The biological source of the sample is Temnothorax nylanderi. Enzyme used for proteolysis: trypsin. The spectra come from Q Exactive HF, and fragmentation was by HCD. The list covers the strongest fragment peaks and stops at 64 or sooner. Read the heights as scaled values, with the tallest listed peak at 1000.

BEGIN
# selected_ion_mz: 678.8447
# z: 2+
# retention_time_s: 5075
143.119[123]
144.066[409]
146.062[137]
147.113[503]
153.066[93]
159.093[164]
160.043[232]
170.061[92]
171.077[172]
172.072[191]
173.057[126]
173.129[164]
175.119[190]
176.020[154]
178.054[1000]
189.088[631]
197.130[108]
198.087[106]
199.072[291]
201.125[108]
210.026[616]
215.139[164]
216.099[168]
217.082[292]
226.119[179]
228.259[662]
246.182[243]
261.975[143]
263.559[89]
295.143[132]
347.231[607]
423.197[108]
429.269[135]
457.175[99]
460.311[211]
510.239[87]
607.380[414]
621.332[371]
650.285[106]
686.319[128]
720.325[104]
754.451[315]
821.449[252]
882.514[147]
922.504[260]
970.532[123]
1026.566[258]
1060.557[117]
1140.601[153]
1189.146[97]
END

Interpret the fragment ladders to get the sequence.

The neutral mass calculated from the precursor m/z 678.8447 and charge 2+ is 1355.675 Da.

With water plus a proton (19.018) as the starting point, the y ladder from the C-terminus reads:
y1 147.113: +128.095 = K
y2 246.182: +99.069 = V
y3 347.231: +101.049 = T
y4 460.311: +113.080 = L/I
y5 607.380: +147.069 = F
y6 754.451: +147.071 = F
y7 882.514: +128.063 = Q
y9 1026.566: +144.052 = a gap that fits G + S (order open)
y10 1140.601: +114.035 = N
End of the y ladder to MH+: 216.08 = a gap that fits D + T, or E + S (order open)

Combined: [216.08]N[144.052]QFFLTVK. These steps give only the mass of each gap. L = Leu or Ile.

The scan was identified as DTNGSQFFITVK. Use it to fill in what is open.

DT weighs 216.075, for the gap of 216.08.
GS weighs 144.053, for the gap of 144.052.
The whole peptide comes to 1355.672 Da, against 1355.675 measured.

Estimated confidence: 0.99
Fragment assignments: 147.113 y1 | 246.182 y2 | 347.231 y3 | 460.311 y4 | 607.380 y5 | 754.451 y6 | 882.514 y7 | 1026.566 y9 | 1140.601 y10 | 621.332 y11^2+ | 217.082 b2 | 199.072 b2-H2O | 457.175 b5-H2O | 189.088 a2 | 510.239 internal SQFF